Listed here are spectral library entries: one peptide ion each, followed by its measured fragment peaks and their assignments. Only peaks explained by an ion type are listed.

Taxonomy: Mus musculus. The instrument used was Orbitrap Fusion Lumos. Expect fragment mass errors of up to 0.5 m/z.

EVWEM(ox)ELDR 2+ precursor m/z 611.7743
159.1	100	immonium W
175.2	37	y1
201.2	60	a2
229.1	17	b2
290.2	11	y2
397.2	11	b3-H2O
403.2	16	y3
532.3	20	y4
679.3	17	y5
680.3	9	y5 M+1
808.3	24	y6
809.3	13	y6 M+1
994.5	15	y7
995.4	9	y7 M+1
Probability correct: 0.99